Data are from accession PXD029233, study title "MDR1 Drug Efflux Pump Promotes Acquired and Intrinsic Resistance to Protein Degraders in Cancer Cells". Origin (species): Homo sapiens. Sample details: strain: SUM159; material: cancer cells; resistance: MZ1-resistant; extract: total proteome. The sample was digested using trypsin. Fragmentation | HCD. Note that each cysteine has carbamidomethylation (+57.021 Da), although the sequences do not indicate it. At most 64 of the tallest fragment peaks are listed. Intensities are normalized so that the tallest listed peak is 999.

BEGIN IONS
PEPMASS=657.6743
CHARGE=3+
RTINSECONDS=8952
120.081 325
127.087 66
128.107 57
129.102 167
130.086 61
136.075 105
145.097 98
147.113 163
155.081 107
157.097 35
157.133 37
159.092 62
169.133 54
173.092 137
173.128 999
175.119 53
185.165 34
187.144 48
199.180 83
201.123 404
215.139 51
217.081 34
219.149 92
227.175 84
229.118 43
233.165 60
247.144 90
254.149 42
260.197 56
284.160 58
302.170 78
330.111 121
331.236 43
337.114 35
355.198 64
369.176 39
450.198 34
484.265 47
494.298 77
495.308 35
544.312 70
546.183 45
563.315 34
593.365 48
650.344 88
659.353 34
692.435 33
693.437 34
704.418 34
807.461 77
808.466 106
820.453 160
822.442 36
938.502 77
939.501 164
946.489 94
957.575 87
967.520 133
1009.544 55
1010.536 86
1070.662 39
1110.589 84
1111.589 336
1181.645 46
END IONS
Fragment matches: [(120.081, "imm. F"), (129.102, "y1-H2O"), (130.086, "y1-NH3"), (147.113, "y1"), (173.092, "a2"), (330.111, "b3-H2O"), (484.265, "y9++"), (546.183, "b5-H2O"), (563.315, "y5"), (650.344, "y6"), (704.418, "y13++"), (820.453, "y8"), (967.520, "y9"), (1181.645, "y11")]
Sequence: EAM[Oxidation]TDIITLFGLSSNSKK
Match probability: 0.90
PTMs: oxidation on M3
Formula: C85H143N21O30S
Monoisotopic mass: 1970.0030 Da
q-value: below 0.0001
From protein: Carnitine O-palmitoyltransferase 1, liver isoform (CPT1A, P50416)
Residues: 756-773
Precursor neutral mass: 1970.001 Da